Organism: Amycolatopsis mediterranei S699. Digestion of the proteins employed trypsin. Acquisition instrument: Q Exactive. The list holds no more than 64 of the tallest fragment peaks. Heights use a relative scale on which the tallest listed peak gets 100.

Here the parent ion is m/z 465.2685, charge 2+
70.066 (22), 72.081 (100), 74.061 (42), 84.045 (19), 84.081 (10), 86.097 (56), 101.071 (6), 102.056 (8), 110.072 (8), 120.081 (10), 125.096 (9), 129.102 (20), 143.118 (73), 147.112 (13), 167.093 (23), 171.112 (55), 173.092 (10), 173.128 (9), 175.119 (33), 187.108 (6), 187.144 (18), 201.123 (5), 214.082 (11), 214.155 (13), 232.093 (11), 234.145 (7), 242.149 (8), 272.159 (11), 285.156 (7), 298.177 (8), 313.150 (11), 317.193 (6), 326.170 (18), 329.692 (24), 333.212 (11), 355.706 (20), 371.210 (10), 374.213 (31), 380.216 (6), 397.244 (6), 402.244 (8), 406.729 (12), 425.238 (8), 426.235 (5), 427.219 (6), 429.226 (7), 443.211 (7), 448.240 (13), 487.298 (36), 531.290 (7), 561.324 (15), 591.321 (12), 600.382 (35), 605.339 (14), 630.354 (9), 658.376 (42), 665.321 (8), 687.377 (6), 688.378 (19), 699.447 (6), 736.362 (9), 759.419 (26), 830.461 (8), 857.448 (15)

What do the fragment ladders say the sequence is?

With a charge of 2+, the precursor at m/z 465.2685 amounts to 928.522 Da as a neutral molecule.

The y series is read from the C-terminus and starts from water plus a proton (19.018):
y1 147.112: +128.094 = K
y2 234.145: +87.033 = S
y3 333.212: +99.067 = V
y4 448.240: +115.028 = D
y5 561.324: +113.084 = L/I
y6 658.376: +97.052 = P
y7 759.419: +101.043 = T
y8 830.461: +71.042 = A
Taking the last y ion from MH+ leaves 99.07 = V

b series, N-terminal residue first, counted from a proton (1.007):
b2 171.112: +170.105 = tentatively A + V, or G + L/I, order unknown
b3 272.159: +101.047 = T

Answer: the peptide is VATPLDVSK, with calculated mass 928.523 Da. The mass differences alone cannot distinguish L from I.

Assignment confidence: 0.99
Peak annotations: y1 at 147.112 | y2 at 234.145 | y3 at 333.212 | y4 at 448.240 | y5 at 561.324 | y6 at 658.376 | y6 2+ at 329.692 | y7 at 759.419 | y7 2+ at 380.216 | y8 at 830.461 | b2 at 171.112 | b3 at 272.159 | y1-H2O at 129.102 | y7-H2O 2+ at 371.210 | y8-H2O 2+ at 406.729 | a2 at 143.118 | internal AT at 173.092 | internal VS at 187.108 | internal PLD at 326.170 | internal PLDV at 425.238 | internal TPLD at 427.219 | immonium P at 70.066 | immonium V at 72.081 | immonium T at 74.061 | immonium K-NH3 at 84.081 | immonium L/I at 86.097